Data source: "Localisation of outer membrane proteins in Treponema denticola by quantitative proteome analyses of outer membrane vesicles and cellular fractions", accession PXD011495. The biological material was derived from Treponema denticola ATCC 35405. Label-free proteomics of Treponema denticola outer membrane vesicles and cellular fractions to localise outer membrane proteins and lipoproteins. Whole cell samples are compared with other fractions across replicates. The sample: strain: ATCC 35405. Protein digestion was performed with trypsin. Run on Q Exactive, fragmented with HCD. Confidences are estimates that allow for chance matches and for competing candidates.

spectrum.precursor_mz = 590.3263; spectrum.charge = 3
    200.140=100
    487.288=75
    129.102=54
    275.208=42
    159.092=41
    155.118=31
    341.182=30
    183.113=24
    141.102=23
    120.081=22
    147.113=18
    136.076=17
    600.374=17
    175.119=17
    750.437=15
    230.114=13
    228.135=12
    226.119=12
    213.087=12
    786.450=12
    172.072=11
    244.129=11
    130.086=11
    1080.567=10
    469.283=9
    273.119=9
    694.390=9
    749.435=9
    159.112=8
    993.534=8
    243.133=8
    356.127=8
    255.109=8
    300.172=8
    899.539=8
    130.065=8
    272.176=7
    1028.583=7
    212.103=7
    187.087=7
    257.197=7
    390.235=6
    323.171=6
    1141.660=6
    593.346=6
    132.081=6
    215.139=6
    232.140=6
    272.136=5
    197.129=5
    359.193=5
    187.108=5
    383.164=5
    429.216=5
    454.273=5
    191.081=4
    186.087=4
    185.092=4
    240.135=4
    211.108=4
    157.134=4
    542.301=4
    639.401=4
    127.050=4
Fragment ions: 129.102 (y1-18) | 130.086 (y1-17) | 147.113 (y1) | 159.092 (Imm-W) | 172.072 (int(GN)) | 185.092 (int(PD-28)) | 187.108 (y3-17^2+) | 200.140 (a2) | 211.108 (b2-17) | 212.103 (int(TQ-18)) | 213.087 (int(PD)) | 215.139 (int(LE-28)) | 228.135 (b2) | 230.114 (int(TQ)) | 243.133 (int(LE)) | 244.129 (int(DK)) | 255.109 (int(GNT-18)) | 257.197 (y2-18) | 272.176 (int(IW-28)) | 273.119 (int(GNT)) | 275.208 (y2) | 300.172 (int(IW)) | 341.182 (int(PDK)) | 390.235 (y3) | 429.216 (int(EIW)) | 469.283 (y4-18) | 487.288 (y4) | 542.301 (int(LEIW)) | 600.374 (y5) | 786.450 (y6) | 899.539 (y7) | 1028.583 (y8) | 1141.660 (y9)
What it could be: {"NIGNTQLEIWLPDKK": "99%"}
Molecular formula: C80H129N21O24 | Precursor error: +2.9 ppm | Explained intensity: 66% | From protein: Lipoprotein (TDE_1704, Q73M07) | Residues the ladder does not order: N1-I2, G3-Q6